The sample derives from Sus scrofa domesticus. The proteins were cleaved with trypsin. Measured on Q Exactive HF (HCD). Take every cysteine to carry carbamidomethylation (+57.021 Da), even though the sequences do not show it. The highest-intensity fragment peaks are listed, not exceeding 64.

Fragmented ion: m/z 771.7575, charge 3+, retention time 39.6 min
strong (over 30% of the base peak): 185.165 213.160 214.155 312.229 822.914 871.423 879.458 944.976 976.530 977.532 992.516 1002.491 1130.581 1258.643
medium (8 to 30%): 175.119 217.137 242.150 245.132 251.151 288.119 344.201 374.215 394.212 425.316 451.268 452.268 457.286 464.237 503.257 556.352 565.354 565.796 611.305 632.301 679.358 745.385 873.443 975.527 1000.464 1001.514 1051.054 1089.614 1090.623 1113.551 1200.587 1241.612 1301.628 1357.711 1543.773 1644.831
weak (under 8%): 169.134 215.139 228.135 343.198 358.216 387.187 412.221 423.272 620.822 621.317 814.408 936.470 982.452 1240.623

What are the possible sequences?
IVVLMLTGEVQKEQLEEAQR
Probability correct: 99%

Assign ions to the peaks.
175.119 [y1+] | 185.165 [a2+] | 213.160 [b2+] | 214.155 [QL-CO internal] | 215.139 [LT internal] | 217.137 [LM-CO internal] | 228.135 [VQ internal] | 242.150 [QL internal] | 245.132 [LM internal] | 288.119 [TGE internal] | 312.229 [b3+] | 344.201 [VLM internal] | 358.216 [LML internal] | 374.215 [y3+] | 387.187 [TGEV internal] | 425.316 [b4+] | 457.286 [VLML internal] | 503.257 [y4+] | 556.352 [b5+] | 565.796 [y9++] | 620.822 [y10-H2O++] | 632.301 [y5+] | 679.358 [y11++] | 745.385 [y6+] | 814.408 [y14-NH3++] | 822.914 [y14++] | 873.443 [y7+] | 879.458 [y15++] | 936.470 [y16-NH3++] | 944.976 [y16++] | 992.516 [y17-H2O++] | 1001.514 [y17++] | 1002.491 [y8+] | 1051.054 [y18++] | 1113.551 [y9-NH3+] | 1130.581 [y9+] | 1240.623 [y10-H2O+] | 1241.612 [y10-NH3+] | 1258.643 [y10+] | 1357.711 [y11+] | 1543.773 [y13+] | 1644.831 [y14+]

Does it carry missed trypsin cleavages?
1, C-terminal to K12.

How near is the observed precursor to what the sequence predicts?
The calculated value is m/z 771.7543, and the resulting error is +4.2 ppm.

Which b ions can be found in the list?
b2, b3, b4 and b5.

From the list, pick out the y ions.
y1, y3, y4, y5, y6, y7, y8, y9, y10, y11, y13, y14, y15, y16, y17 and y18.